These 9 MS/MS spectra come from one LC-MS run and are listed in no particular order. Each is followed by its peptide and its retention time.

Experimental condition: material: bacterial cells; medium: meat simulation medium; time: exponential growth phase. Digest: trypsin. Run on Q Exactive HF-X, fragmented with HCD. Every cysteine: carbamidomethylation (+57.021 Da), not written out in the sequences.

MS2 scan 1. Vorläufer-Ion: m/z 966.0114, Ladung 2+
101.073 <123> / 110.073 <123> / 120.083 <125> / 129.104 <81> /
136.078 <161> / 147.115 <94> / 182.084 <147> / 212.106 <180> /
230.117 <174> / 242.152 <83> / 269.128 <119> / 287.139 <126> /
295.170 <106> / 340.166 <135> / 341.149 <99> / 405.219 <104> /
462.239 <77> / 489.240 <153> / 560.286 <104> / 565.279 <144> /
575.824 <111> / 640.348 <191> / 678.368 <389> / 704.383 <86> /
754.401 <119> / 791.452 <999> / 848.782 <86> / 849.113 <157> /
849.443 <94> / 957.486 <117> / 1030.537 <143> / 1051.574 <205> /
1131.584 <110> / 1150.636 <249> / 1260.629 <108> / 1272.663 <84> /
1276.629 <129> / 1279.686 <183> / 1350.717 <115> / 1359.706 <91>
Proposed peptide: AVADAHLLPYVEAGTQLY (99%)
Ion assignments: 101.073 (immonium Q), 110.073 (immonium H), 136.078 (immonium Y), 182.084 (y1), 212.106 (internal TQ-H2O), 230.117 (internal TQ), 242.152 (b3), 269.128 (internal GTQ-H2O), 287.139 (internal GTQ), 295.170 (y2), 405.219 (y3-H2O), 489.240 (internal PYVE), 565.279 (b6), 575.824 (b11++), 640.348 (b12++), 678.368 (b7), 704.383 (b14++), 791.452 (b8), 957.486 (precursor-NH3++), 1051.574 (b10), 1150.636 (b11), 1279.686 (b12), 1350.717 (b13)
RT (min): 57.7

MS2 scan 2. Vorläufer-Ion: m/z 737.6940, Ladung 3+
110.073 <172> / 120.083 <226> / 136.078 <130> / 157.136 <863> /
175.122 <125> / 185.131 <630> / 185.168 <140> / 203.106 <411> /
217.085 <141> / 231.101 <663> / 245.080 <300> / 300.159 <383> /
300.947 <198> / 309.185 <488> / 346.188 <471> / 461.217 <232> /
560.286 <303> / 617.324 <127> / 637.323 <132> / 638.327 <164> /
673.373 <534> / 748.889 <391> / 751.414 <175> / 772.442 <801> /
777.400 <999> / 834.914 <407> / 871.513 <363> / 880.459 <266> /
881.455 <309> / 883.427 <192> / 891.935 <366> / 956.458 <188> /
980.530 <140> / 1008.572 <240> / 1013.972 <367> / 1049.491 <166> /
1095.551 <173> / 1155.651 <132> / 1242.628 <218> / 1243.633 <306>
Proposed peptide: LADENDGPEDFHVVIVDNGR (99%)
Ion assignments: 110.073 (immonium H), 120.083 (immonium F), 157.136 (a2), 175.122 (y1), 185.131 (b2), 217.085 (internal DE-CO), 245.080 (internal DE), 300.159 (b3), 346.188 (y3), 461.217 (y4), 560.286 (y5), 673.373 (y6), 748.889 (y13++), 772.442 (y7), 777.400 (y14++), 834.914 (y15++), 871.513 (y8), 883.427 (y16-NH3++), 891.935 (y16++), 956.458 (y17++), 1008.572 (y9), 1013.972 (y18++), 1049.491 (y19++), 1155.651 (y10)
RT (min): 48.4

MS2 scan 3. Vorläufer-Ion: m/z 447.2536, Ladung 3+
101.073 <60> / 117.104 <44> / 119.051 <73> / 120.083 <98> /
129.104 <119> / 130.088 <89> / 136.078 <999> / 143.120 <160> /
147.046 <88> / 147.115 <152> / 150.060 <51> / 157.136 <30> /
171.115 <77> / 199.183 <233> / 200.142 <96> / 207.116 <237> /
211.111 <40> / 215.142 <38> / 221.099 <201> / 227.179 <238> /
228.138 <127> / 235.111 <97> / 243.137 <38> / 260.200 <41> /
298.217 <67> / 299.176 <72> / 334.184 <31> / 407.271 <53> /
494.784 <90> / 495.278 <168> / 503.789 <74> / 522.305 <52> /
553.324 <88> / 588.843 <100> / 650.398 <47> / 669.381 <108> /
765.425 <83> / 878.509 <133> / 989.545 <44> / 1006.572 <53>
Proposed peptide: YAVQIDKDFLK (99%)
Ion assignments: 101.073 (immonium Q), 120.083 (immonium F), 129.104 (y1-H2O), 130.088 (y1-NH3), 136.078 (immonium Y), 143.120 (internal AV-CO), 147.115 (y1), 171.115 (internal AV), 200.142 (internal VQ-CO), 207.116 (a2), 228.138 (internal VQ), 235.111 (b2), 260.200 (y2), 299.176 (internal AVQ), 334.184 (b3), 407.271 (y3), 494.784 (y8-H2O++), 495.278 (y8-NH3++), 503.789 (y8++), 522.305 (y4), 553.324 (y9++), 588.843 (y10++), 650.398 (y5), 765.425 (y6), 878.509 (y7), 989.545 (y8-NH3), 1006.572 (y8)
RT (min): 47.0

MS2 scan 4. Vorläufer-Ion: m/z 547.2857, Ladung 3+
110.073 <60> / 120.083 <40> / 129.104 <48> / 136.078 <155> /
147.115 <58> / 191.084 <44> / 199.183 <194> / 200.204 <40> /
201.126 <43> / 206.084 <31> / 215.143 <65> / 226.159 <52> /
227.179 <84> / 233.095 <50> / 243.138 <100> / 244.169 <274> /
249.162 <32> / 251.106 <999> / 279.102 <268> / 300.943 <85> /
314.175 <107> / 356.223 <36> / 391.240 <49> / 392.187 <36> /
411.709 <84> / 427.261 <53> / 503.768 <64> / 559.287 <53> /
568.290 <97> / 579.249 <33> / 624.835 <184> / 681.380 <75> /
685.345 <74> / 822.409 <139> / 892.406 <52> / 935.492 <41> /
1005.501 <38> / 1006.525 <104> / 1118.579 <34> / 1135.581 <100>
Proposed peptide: DYIIEAIHYMFPK (99%)
Ion assignments: 110.073 (immonium H), 120.083 (immonium F), 129.104 (y1-H2O), 136.078 (immonium Y), 147.115 (y1), 199.183 (internal II-CO), 215.143 (internal IE-CO), 226.159 (y2-H2O), 227.179 (internal II), 243.138 (internal IE), 244.169 (y2), 251.106 (a2), 279.102 (b2), 314.175 (internal IEA), 356.223 (internal IIE), 391.240 (y3), 392.187 (b3), 411.709 (y6++), 427.261 (internal IIEA), 503.768 (y8++), 559.287 (y9-H2O++), 568.290 (y9++), 579.249 (internal HYMF), 624.835 (y10++), 681.380 (y11++), 685.345 (y5), 822.409 (y6), 935.492 (y7), 1006.525 (y8), 1118.579 (b9), 1135.581 (y9)
RT (min): 63.5

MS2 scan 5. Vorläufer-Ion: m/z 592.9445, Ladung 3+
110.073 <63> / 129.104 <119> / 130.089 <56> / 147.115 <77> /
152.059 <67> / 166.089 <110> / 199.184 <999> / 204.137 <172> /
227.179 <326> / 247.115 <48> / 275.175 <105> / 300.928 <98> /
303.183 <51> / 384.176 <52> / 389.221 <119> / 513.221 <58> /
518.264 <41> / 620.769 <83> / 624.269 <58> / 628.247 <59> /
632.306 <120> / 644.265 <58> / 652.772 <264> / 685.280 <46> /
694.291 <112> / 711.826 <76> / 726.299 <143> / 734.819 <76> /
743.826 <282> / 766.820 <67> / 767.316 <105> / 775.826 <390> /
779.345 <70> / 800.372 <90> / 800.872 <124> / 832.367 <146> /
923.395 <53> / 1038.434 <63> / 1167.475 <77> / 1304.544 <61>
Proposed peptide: IIVM(ox)HEDGSM(ox)NENAGK (99%)
Ion assignments: 110.073 (immonium H), 129.104 (y1-H2O), 130.089 (y1-NH3), 147.115 (y1), 199.184 (a2), 204.137 (y2), 227.179 (b2), 247.115 (internal VM(ox)), 275.175 (y3), 384.176 (internal VM(ox)H), 389.221 (y4), 513.221 (internal VM(ox)HE), 518.264 (y5), 620.769 (y12-CH4SO++), 632.306 (y6), 644.265 (y12-NH3++), 652.772 (y12++), 743.826 (y14-CH4SO++), 766.820 (y14-H2O++), 767.316 (y14-NH3++), 775.826 (y14++), 779.345 (y7), 800.372 (y15-CH4SO++), 800.872 (y15-CH4SO++ iso1), 832.367 (y15++), 923.395 (y9), 1038.434 (y10), 1167.475 (y11), 1304.544 (y12)
RT (min): 25.1

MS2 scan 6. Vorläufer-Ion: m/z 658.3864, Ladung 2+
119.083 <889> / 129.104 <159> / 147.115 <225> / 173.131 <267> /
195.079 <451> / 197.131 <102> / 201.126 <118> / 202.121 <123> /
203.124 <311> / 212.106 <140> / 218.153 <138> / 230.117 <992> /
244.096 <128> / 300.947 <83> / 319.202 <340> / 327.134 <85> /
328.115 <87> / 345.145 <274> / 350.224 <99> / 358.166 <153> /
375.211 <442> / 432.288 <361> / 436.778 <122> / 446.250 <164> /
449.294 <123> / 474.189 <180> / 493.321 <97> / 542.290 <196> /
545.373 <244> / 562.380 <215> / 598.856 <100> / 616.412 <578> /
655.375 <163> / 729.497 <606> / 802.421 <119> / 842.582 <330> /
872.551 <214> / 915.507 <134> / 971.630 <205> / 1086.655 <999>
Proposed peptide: TQDELLAILTAK (99%)
Ion assignments: 129.104 (y1-H2O), 147.115 (y1), 201.126 (y2-NH3), 202.121 (a2), 212.106 (b2-H2O), 218.153 (y2), 230.117 (b2), 244.096 (internal QD), 319.202 (y3), 327.134 (b3-H2O), 328.115 (b3-NH3), 345.145 (b3), 358.166 (internal DEL), 432.288 (y4), 474.189 (b4), 545.373 (y5), 598.856 (y11-H2O++), 616.412 (y6), 729.497 (y7), 842.582 (y8), 971.630 (y9), 1086.655 (y10)
RT (min): 60.4

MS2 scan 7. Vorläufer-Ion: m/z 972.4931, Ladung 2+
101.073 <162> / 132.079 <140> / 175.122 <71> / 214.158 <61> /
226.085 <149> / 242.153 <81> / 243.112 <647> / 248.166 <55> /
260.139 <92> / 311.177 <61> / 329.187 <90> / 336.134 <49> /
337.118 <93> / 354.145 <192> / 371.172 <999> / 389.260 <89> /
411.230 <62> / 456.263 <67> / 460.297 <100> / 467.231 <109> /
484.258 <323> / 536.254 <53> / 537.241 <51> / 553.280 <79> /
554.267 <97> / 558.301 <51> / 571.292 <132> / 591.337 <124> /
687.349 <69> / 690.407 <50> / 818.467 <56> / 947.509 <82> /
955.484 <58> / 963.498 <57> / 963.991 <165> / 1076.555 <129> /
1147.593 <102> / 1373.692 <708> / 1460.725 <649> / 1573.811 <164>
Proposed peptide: NQQISPEAEEQVMATLR (99%)
Ion assignments: 101.073 (immonium Q), 175.122 (y1), 214.158 (internal QI-CO), 226.085 (b2-NH3), 242.153 (internal QI), 243.112 (b2), 311.177 (internal QIS-H2O), 329.187 (internal QIS), 354.145 (b3-NH3), 371.172 (b3), 389.260 (y3), 456.263 (a4), 460.297 (y4), 467.231 (b4-NH3), 484.258 (b4), 553.280 (b5-H2O), 554.267 (b5-NH3), 571.292 (b5), 591.337 (y5), 687.349 (y12++), 690.407 (y6), 818.467 (y7), 947.509 (y8), 1076.555 (y9), 1147.593 (y10), 1373.692 (y12), 1460.725 (y13), 1573.811 (y14)
RT (min): 51.9

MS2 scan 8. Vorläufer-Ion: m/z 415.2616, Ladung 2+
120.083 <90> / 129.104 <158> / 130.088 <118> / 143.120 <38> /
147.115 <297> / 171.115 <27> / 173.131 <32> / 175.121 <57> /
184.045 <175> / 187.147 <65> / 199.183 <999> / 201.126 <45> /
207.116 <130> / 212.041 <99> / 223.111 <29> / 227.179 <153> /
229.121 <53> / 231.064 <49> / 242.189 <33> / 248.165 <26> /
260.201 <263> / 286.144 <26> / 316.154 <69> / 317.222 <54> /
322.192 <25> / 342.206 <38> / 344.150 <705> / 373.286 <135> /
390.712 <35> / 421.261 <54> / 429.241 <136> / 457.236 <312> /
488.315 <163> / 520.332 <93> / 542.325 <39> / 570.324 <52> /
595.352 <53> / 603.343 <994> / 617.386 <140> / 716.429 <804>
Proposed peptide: IIDDLIK (99%)
Ion assignments: 129.104 (y1-H2O), 130.088 (y1-NH3), 147.115 (y1), 199.183 (a2), 201.126 (internal ID-CO), 227.179 (b2), 229.121 (internal ID), 231.064 (internal DD), 242.189 (y2-H2O), 260.201 (y2), 342.206 (b3), 344.150 (internal IDD), 373.286 (y3), 429.241 (a4), 457.236 (b4), 488.315 (y4), 542.325 (a5), 570.324 (b5), 603.343 (y5), 716.429 (y6)
RT (min): 45.0

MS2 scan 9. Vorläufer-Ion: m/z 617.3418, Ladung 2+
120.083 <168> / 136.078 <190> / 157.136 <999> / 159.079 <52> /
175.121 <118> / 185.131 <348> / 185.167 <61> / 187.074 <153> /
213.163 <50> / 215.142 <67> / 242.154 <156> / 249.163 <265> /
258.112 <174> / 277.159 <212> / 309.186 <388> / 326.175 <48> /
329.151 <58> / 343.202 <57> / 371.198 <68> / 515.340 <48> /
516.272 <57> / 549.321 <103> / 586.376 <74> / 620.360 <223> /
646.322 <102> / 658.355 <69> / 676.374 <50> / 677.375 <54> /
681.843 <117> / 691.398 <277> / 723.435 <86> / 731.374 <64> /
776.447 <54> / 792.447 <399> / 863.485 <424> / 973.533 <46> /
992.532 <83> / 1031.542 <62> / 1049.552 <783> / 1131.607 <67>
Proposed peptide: AIGEATAANFLR (99%)
Ion assignments: 120.083 (immonium F), 157.136 (a2), 159.079 (internal GE-CO), 175.121 (y1), 185.131 (b2), 187.074 (internal GE), 242.154 (b3), 258.112 (internal GEA), 343.202 (a4), 371.198 (b4), 516.272 (y10-H2O++), 549.321 (y4), 620.360 (y5), 691.398 (y6), 792.447 (y7), 863.485 (y8), 992.532 (y9), 1031.542 (y10-H2O), 1049.552 (y10)
RT (min): 48.6